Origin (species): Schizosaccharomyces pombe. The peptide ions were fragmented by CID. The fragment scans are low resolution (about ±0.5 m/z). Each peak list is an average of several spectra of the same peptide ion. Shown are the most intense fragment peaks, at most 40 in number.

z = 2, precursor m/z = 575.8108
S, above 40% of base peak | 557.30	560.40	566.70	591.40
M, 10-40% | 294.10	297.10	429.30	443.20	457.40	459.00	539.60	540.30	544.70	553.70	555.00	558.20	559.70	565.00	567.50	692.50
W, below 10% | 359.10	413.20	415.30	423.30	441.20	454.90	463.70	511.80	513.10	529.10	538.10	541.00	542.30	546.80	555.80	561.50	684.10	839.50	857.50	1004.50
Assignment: Q[-17.0265]LSFTPSIFK
Est. probability: 0.99
Other candidates: -
PTMs: cyclisation to pyroglutamate on Q1
Elemental formula: C56H83N11O15
Calculated mass: 1149.6070 Da
From protein: Exosome complex component rrp43 (rrp43, Q10205)
Position in protein: 9-18
Protein's organism: Schizosaccharomyces pombe
Residues whose order the peaks leave open: Q1-L2, S3-F4, P6-I8
Identified fragments: 294.10 [y2 or b3-H2O] | 441.20 [b4-H2O] | 454.90 [y8-H2O++] | 463.70 [y8++] | 542.30 [b5-H2O] | 560.40 [b5] | 561.50 [b5 isotope] | 566.70 [p-H2O++] | 591.40 [y5] | 692.50 [y6] | 839.50 [y7 or b8-H2O] | 857.50 [b8] | 1004.50 [b9]